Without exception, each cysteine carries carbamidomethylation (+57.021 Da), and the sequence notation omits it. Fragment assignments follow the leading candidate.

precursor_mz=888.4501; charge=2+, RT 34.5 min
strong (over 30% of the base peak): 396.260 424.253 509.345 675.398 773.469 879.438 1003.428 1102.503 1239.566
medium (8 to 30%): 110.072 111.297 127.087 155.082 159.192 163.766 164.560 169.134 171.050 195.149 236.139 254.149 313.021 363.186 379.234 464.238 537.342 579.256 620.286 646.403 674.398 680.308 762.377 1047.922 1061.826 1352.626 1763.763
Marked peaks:
y(3) +TDK	363.186
y(4) +T	464.238
y(5) +D	579.256
y(6) +T	680.308
y(9) +DAH	1003.428
y(10) +V	1102.503
y(11) +H	1239.566
y(11)^2	620.286
y(12) +L	1352.626
b(2) +GP	155.082
b(3) +V	254.149
b(5) +GL	424.253
b(6) +L	537.342
b(7) +H	674.398
b(8) +V	773.469
b(3)-18	236.139
a(2)	127.087
a(5)	396.260
a(6)	509.345
a(7)	646.403
precursor-18^2	879.438
immonium H	110.072
Best match: GPVGLLHVDAHTDTTDK
How sure: 99%
Mods: none | Elemental formula: C76H122N22O27 | Precursor error: +0.4 ppm | Explained intensity: 78% | Cleavages seen: 10 of 16 | From protein: Guanidino acid hydrolase, mitochondrial (AGMAT, Q9BSE5)

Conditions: The analysed material came from Homo sapiens. Note that fragmentation was by HCD.